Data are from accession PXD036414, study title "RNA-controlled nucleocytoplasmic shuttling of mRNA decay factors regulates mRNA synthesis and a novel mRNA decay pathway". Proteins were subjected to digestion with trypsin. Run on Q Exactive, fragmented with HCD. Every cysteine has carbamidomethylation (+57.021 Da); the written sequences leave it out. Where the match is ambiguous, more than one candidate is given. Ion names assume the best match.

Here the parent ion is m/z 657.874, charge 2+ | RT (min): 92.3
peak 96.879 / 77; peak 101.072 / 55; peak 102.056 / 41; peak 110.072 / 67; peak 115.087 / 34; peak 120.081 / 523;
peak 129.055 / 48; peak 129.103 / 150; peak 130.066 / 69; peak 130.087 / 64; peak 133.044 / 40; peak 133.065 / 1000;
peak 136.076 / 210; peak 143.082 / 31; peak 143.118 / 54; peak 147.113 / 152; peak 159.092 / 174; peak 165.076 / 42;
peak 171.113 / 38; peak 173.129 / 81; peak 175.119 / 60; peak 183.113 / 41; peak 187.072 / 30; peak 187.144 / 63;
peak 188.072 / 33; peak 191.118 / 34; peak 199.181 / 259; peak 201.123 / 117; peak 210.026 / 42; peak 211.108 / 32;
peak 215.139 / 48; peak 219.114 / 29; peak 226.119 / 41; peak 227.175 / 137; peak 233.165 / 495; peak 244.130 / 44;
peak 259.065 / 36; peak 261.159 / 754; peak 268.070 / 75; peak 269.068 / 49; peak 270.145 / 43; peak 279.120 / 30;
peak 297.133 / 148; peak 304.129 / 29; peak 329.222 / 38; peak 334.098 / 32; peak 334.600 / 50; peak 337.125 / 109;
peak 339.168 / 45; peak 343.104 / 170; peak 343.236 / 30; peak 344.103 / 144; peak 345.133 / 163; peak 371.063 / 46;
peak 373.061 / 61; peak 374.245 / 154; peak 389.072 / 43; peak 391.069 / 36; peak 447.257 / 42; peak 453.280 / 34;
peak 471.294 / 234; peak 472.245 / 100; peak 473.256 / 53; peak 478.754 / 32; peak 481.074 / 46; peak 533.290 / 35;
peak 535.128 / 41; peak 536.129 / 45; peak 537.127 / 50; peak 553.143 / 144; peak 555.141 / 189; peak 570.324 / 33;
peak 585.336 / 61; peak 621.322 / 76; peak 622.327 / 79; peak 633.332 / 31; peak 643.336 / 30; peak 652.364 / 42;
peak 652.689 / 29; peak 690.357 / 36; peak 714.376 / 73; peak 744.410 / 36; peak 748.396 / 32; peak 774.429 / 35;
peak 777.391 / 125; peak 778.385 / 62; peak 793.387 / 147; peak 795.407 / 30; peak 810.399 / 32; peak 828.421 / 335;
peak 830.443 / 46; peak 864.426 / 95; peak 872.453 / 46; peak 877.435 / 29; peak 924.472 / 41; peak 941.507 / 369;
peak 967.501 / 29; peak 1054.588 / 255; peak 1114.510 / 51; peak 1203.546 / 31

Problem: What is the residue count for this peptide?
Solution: The peptide has 11 residues.

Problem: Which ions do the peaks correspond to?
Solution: y1 147.113; y4 471.294; y5 585.336; y6 714.376; y7 828.421; b2 261.159; b3 374.245; b8 941.507; b9 1054.588; y1-H2O 129.103; y1-NH3 130.087; y2-NH3 244.130; y4-H2O 453.280; b8-NH3 924.472; a2 233.165; immonium E 102.056; immonium F 120.081

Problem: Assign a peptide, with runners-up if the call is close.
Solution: FLILNENPINK [0.99]